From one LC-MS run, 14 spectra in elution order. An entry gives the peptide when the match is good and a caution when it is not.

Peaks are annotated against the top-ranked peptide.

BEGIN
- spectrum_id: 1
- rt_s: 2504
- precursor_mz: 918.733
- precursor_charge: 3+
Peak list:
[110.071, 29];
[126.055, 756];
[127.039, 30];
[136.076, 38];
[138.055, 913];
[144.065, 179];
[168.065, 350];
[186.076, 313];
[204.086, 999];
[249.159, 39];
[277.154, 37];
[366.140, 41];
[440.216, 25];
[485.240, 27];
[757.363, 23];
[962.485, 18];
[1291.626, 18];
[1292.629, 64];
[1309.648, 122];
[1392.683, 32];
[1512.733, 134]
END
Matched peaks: 485.24 -> y4 | 757.36 -> y7 | 277.15 -> b2 | 440.22 -> b3 | 962.49 -> b8 | 249.16 -> a2 | 138.06 -> oxonium HexNAc fragment | 144.07 -> oxonium HexNAc fragment | 168.07 -> oxonium HexNAc-2H2O | 186.08 -> oxonium HexNAc-H2O | 204.09 -> oxonium HexNAc | 366.14 -> oxonium HexHexNAc | 1309.65 -> Y0 | 1512.73 -> Y1 | 110.07 -> imm. H | 136.08 -> imm. Y
ID: YLYLASNHSNK with an N-glycan of about 1445 Da, composition not settled (90%)

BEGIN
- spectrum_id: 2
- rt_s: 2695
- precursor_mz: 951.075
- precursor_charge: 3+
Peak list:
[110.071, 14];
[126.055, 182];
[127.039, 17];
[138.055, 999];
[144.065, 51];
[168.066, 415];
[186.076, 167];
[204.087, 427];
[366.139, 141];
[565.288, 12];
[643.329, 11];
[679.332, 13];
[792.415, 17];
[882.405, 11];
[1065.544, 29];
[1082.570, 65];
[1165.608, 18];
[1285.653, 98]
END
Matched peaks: 565.29 -> b4 | 679.33 -> b5 | 792.42 -> b6 | 138.06 -> oxonium HexNAc fragment | 144.07 -> oxonium HexNAc fragment | 168.07 -> oxonium HexNAc-2H2O | 186.08 -> oxonium HexNAc-H2O | 204.09 -> oxonium HexNAc | 366.14 -> oxonium HexHexNAc | 643.33 -> Y1^2 | 1082.57 -> Y0 | 1285.65 -> Y1 | 110.07 -> imm. H
ID: WQIHNISGK, glycosylated (about 1769 Da of glycan, composition uncertain) (90%)

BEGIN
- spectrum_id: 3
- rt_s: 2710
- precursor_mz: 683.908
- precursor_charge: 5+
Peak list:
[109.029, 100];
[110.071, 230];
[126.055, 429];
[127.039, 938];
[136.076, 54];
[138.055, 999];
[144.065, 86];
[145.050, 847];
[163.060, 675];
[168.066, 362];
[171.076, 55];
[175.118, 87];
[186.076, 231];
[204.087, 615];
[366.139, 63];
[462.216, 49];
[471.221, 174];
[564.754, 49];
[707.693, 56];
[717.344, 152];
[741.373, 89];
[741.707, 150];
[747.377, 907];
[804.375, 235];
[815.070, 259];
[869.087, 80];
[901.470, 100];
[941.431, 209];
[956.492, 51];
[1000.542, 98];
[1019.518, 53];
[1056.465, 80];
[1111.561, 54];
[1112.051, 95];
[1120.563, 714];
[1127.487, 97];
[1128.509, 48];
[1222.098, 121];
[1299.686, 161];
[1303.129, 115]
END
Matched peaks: 175.12 -> y1 | 717.34 -> y6 | 804.38 -> y7 | 941.43 -> y8 | 471.22 -> y8^2 | 1056.47 -> y9 | 1127.49 -> y10 | 462.22 -> y8-H2O^2 | 138.06 -> oxonium HexNAc fragment | 144.07 -> oxonium HexNAc fragment | 168.07 -> oxonium HexNAc-2H2O | 186.08 -> oxonium HexNAc-H2O | 204.09 -> oxonium HexNAc | 366.14 -> oxonium HexHexNAc | 747.38 -> Y1^3 | 815.07 -> Y2^3 | 869.09 -> Y3^3 | 1120.56 -> Y1^2 | 1222.10 -> Y2^2 | 1303.13 -> Y3^2 | 110.07 -> imm. H
ID: ARN[Glycan:HexNAc2Hex6]ISGVVLADHSGSFHNR (90%)

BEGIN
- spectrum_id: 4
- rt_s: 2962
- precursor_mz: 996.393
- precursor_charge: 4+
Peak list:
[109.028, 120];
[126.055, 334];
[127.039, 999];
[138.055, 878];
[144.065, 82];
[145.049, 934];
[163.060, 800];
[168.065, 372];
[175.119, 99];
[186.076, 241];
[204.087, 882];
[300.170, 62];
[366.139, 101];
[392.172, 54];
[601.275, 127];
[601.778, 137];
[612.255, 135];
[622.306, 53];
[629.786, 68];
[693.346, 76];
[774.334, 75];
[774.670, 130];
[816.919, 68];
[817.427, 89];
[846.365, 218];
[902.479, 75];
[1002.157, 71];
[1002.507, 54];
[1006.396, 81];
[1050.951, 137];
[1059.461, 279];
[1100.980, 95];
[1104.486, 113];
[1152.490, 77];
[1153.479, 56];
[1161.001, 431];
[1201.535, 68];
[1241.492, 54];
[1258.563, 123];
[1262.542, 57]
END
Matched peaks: 175.12 -> y1 | 392.17 -> y3 | 612.26 -> y5 | 846.37 -> y7 | 1006.40 -> y8 | 300.17 -> b2 | 622.31 -> b5 | 693.35 -> b6 | 138.06 -> oxonium HexNAc fragment | 144.07 -> oxonium HexNAc fragment | 168.07 -> oxonium HexNAc-2H2O | 186.08 -> oxonium HexNAc-H2O | 204.09 -> oxonium HexNAc | 366.14 -> oxonium HexHexNAc | 774.33 -> Y1^3 | 1059.46 -> Y0^2 | 1161.00 -> Y1^2 | 1262.54 -> Y2^2 | 774.67 -> Y1^3 M+1
ID: IWQGHAN[Glycan:HexNAc2Hex9]ASFC[Carbamidomethyl]PHGYGC[Carbamidomethyl]R (90%)

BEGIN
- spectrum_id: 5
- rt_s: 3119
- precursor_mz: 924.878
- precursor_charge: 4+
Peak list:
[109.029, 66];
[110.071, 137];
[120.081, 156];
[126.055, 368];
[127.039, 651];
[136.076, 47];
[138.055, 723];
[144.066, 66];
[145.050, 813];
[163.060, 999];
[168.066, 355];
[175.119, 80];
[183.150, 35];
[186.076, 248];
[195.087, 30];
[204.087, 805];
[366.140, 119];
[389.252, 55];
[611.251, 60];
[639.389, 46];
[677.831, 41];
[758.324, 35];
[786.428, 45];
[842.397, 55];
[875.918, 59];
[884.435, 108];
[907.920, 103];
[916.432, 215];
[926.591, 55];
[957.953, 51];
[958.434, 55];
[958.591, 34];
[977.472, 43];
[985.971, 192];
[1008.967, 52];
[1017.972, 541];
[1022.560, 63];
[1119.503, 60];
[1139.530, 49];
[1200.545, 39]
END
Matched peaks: 175.12 -> y1 | 389.25 -> y3 | 639.39 -> y5 | 786.43 -> y6 | 1022.56 -> y8 | 138.06 -> oxonium HexNAc fragment | 144.07 -> oxonium HexNAc fragment | 168.07 -> oxonium HexNAc-2H2O | 186.08 -> oxonium HexNAc-H2O | 204.09 -> oxonium HexNAc | 366.14 -> oxonium HexHexNAc | 916.43 -> Y0^2 | 1017.97 -> Y1^2 | 1119.50 -> Y2^2 | 1200.55 -> Y3^2 | 110.07 -> imm. H | 136.08 -> imm. Y
ID: YGN[Glycan:HexNAc2Hex9]MTQDHVM[Oxidation]HLLTR (90%)

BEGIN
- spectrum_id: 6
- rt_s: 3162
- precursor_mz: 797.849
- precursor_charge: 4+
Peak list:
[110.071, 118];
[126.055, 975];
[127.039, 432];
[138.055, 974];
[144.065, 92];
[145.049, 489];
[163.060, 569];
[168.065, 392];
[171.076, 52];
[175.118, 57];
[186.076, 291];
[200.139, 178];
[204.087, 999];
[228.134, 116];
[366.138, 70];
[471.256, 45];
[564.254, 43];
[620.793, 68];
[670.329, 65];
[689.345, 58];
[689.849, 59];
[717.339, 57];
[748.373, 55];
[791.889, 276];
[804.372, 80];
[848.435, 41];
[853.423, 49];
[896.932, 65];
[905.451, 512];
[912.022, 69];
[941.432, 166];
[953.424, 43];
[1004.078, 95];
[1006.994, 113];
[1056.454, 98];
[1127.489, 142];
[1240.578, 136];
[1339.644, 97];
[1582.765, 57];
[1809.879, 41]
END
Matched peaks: 175.12 -> y1 | 717.34 -> y6 | 804.37 -> y7 | 941.43 -> y8 | 1056.45 -> y9 | 1127.49 -> y10 | 564.25 -> y10^2 | 1240.58 -> y11 | 620.79 -> y11^2 | 1339.64 -> y12 | 670.33 -> y12^2 | 748.37 -> y14^2 | 1582.77 -> y15 | 791.89 -> y15^2 | 848.44 -> y16^2 | 228.13 -> b2 | 471.26 -> b5 | 200.14 -> a2 | 138.06 -> oxonium HexNAc fragment | 144.07 -> oxonium HexNAc fragment | 168.07 -> oxonium HexNAc-2H2O | 186.08 -> oxonium HexNAc-H2O | 204.09 -> oxonium HexNAc | 366.14 -> oxonium HexHexNAc | 905.45 -> Y0^2 | 1006.99 -> Y1^2 | 1809.88 -> Y0 | 110.07 -> imm. H
ID: N[Glycan:HexNAc2Hex6]ISGVVLADHSGSFHNR (90%)

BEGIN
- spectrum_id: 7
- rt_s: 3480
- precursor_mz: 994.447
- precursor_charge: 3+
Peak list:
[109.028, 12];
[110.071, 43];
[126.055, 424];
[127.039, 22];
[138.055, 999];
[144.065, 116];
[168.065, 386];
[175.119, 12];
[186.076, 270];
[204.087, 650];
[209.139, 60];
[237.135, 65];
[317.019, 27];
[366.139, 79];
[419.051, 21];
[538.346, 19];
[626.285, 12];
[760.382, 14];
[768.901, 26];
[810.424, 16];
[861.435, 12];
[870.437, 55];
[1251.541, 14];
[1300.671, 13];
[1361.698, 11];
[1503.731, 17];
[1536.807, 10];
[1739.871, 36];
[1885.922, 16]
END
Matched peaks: 175.12 -> y1 | 538.35 -> y4 | 1300.67 -> y11 | 237.14 -> b2 | 209.14 -> a2 | 138.06 -> oxonium HexNAc fragment | 144.07 -> oxonium HexNAc fragment | 168.07 -> oxonium HexNAc-2H2O | 186.08 -> oxonium HexNAc-H2O | 204.09 -> oxonium HexNAc | 366.14 -> oxonium HexHexNAc | 768.90 -> Y0^2 | 870.44 -> Y1^2 | 1536.81 -> Y0 | 1739.87 -> Y1 | 1885.92 -> Y1+Fuc | 110.07 -> imm. H
ID: HVTDMN[Glycan:HexNAc4Hex3Fuc1]STIHLLR (90%)

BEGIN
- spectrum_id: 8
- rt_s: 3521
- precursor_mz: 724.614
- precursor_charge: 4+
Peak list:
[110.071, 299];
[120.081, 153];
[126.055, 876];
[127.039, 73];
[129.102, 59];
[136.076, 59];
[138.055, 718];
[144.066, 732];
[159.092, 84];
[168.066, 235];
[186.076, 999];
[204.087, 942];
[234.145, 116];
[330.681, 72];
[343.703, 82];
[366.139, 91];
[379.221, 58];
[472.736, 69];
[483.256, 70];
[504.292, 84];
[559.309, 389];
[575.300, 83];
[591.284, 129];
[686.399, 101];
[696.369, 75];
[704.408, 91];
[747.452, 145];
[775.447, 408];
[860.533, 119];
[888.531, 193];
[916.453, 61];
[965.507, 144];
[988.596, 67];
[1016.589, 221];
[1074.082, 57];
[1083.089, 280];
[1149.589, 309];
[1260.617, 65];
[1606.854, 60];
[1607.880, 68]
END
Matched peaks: 234.15 -> y2 | 559.31 -> y5 | 696.37 -> y6 | 965.51 -> y9 | 483.26 -> y9^2 | 1149.59 -> y11 | 575.30 -> y11^2 | 504.29 -> b4 | 704.41 -> b6 | 775.45 -> b7 | 888.53 -> b8 | 1016.59 -> b9 | 129.10 -> y1-H2O | 1260.62 -> y12-NH3 | 686.40 -> b6-H2O | 343.70 -> b6-H2O^2 | 379.22 -> b7-H2O^2 | 747.45 -> a7 | 860.53 -> a8 | 988.60 -> a9 | 138.06 -> oxonium HexNAc fragment | 144.07 -> oxonium HexNAc fragment | 168.07 -> oxonium HexNAc-2H2O | 186.08 -> oxonium HexNAc-H2O | 204.09 -> oxonium HexNAc | 366.14 -> oxonium HexHexNAc | 1083.09 -> Y0^2 | 591.28 -> internal PSPTAH | 110.07 -> imm. H | 120.08 -> imm. F
ID: RTFVLSAIQPSPTAHPIDSK with O-linked sugar of composition HexNAc2Hex2 (+730.264 Da); the site is not settled (90%)

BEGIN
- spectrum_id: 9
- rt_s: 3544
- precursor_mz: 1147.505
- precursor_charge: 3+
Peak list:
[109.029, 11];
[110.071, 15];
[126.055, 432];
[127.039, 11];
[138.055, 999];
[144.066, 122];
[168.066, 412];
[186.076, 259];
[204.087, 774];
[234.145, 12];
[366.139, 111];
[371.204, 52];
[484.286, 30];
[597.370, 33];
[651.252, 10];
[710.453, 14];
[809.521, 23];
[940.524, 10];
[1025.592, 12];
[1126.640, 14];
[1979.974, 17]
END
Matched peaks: none
ID: unassigned

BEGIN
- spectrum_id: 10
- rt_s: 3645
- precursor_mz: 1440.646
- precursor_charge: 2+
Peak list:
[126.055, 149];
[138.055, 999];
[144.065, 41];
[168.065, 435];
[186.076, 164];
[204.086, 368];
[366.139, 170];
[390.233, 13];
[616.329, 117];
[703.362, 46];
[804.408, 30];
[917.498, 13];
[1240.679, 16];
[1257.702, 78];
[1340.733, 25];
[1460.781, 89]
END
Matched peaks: 390.23 -> y4 | 616.33 -> y6 | 703.36 -> y7 | 804.41 -> y8 | 917.50 -> y9 | 138.06 -> oxonium HexNAc fragment | 144.07 -> oxonium HexNAc fragment | 168.07 -> oxonium HexNAc-2H2O | 186.08 -> oxonium HexNAc-H2O | 204.09 -> oxonium HexNAc | 366.14 -> oxonium HexHexNAc | 1257.70 -> Y0 | 1460.78 -> Y1
ID: LLN[Glycan:HexNAc4Hex5]LTSPEATAK (90%)

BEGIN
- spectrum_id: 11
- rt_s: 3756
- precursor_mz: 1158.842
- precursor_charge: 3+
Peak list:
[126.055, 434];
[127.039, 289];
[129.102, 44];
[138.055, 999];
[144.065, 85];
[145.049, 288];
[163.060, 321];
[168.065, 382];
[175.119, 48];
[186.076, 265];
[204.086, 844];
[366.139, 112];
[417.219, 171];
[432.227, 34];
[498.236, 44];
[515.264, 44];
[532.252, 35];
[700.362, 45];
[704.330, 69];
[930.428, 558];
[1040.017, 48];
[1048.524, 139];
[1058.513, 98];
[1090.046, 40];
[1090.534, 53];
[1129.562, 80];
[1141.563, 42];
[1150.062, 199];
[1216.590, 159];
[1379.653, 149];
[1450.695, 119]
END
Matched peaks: 175.12 -> y1 | 417.22 -> y3 | 532.25 -> y4 | 704.33 -> y6 | 930.43 -> y8 | 1058.51 -> y9 | 1129.56 -> y10 | 1216.59 -> y11 | 1379.65 -> y12 | 1450.70 -> y13 | 432.23 -> b4 | 515.26 -> b5-H2O | 700.36 -> b7-NH3 | 138.06 -> oxonium HexNAc fragment | 144.07 -> oxonium HexNAc fragment | 168.07 -> oxonium HexNAc-2H2O | 186.08 -> oxonium HexNAc-H2O | 204.09 -> oxonium HexNAc | 366.14 -> oxonium HexHexNAc | 1048.52 -> Y0^2 | 1150.06 -> Y1^2
ID: LGN[Glycan:HexNAc2Hex6]FTLAYSAKPETADNQR (90%)

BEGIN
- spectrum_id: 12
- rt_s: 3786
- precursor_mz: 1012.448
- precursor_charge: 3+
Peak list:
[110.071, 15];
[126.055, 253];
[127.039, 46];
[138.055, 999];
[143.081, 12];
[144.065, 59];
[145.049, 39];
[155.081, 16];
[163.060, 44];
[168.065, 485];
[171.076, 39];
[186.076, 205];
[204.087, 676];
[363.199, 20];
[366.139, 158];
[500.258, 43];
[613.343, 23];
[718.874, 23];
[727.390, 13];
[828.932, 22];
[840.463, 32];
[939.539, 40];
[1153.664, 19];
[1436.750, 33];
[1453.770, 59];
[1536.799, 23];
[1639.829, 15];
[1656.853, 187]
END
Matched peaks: 363.20 -> y3 | 500.26 -> y4 | 613.34 -> y5 | 840.46 -> y7 | 939.54 -> y8 | 1153.66 -> y10 | 138.06 -> oxonium HexNAc fragment | 144.07 -> oxonium HexNAc fragment | 168.07 -> oxonium HexNAc-2H2O | 186.08 -> oxonium HexNAc-H2O | 204.09 -> oxonium HexNAc | 366.14 -> oxonium HexHexNAc | 727.39 -> Y0^2 | 828.93 -> Y1^2 | 1453.77 -> Y0 | 1656.85 -> Y1 | 110.07 -> imm. H
ID: GN[Glycan:HexNAc3Hex6]ETIVNLIHSTR (90%)

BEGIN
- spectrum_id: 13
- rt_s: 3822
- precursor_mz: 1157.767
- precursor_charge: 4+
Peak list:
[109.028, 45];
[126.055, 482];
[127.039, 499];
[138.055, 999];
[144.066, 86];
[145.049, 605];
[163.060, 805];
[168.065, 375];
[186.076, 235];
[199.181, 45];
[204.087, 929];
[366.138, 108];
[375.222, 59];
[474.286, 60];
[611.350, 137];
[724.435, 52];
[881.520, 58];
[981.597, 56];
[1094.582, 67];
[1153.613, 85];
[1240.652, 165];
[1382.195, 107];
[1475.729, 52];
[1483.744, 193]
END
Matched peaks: 375.22 -> y3 | 474.29 -> y4 | 611.35 -> y5 | 724.44 -> y6 | 1153.61 -> y11 | 1240.65 -> y12 | 199.18 -> a2 | 138.06 -> oxonium HexNAc fragment | 144.07 -> oxonium HexNAc fragment | 168.07 -> oxonium HexNAc-2H2O | 186.08 -> oxonium HexNAc-H2O | 204.09 -> oxonium HexNAc | 366.14 -> oxonium HexHexNAc | 1382.20 -> Y0^2 | 1483.74 -> Y1^2
ID: LLN[Glycan:HexNAc2Hex9]ATHQIGC[Carbamidomethyl]QSSISGDTGVIHVVEK (90%)

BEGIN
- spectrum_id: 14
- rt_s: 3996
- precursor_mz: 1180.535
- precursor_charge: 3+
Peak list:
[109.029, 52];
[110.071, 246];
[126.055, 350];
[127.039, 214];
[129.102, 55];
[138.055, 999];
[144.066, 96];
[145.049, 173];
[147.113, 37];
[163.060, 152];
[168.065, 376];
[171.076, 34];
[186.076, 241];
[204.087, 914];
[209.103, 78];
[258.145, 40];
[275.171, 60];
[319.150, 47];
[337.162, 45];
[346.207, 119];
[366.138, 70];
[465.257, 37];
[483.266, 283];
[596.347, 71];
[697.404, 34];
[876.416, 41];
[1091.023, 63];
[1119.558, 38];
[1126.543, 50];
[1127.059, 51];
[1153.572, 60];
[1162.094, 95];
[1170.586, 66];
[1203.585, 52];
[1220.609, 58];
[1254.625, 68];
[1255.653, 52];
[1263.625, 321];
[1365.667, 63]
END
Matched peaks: 147.11 -> y1 | 275.17 -> y2 | 346.21 -> y3 | 483.27 -> y4 | 596.35 -> y5 | 697.40 -> y6 | 1119.56 -> y10 | 1220.61 -> y11 | 876.42 -> b8 | 129.10 -> y1-H2O | 258.15 -> y2-NH3 | 465.26 -> y4-H2O | 1203.59 -> y11-NH3 | 138.06 -> oxonium HexNAc fragment | 144.07 -> oxonium HexNAc fragment | 168.07 -> oxonium HexNAc-2H2O | 186.08 -> oxonium HexNAc-H2O | 204.09 -> oxonium HexNAc | 366.14 -> oxonium HexHexNAc | 1162.09 -> Y0^2 | 1263.63 -> Y1^2 | 209.10 -> internal HA | 337.16 -> internal HAQ | 110.07 -> imm. H
ID: ADGSFRLEN[Glycan:HexNAc2Hex5]ITTGTYTIHAQK (90%)

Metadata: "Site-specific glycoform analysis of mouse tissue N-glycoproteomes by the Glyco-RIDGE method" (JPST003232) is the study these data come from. The sample under study is from Mus musculus. Tissue proteins digested, glycopeptides enriched and desialylated (sialidase), optionally fractionated on ODS; analysed on monolithic column nanoLC with LTQ Orbitrap Velos, data-dependent HCD. Experimental condition: material: stomach. The peptides come from proteins digested with trypsin. The data come from LTQ Orbitrap Velos.